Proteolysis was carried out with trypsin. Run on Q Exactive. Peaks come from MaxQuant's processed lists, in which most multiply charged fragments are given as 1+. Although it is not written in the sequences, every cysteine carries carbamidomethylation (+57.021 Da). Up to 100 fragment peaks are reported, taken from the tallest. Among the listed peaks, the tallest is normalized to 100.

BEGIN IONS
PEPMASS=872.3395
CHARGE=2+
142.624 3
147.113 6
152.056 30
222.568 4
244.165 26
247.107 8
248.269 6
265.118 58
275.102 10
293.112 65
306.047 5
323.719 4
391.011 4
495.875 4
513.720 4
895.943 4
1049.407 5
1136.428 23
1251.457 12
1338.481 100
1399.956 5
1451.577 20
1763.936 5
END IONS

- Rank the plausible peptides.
  EYISDSDDSDDEEPK
P(correct): 99%
Not ruled out: none

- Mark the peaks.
  147.113: y1 +K
244.165: y2 +P
1049.407: y9
1136.428: y10 +S
1251.457: y11 +D
1338.481: y12 +S
1451.577: y13 +I
293.112: b2 +EY
275.102: b2-H2O
265.118: a2

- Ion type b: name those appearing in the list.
  b2.

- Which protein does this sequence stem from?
  FACT complex subunit SSRP1-A (hmg-4, P41848), residues 654 to 668.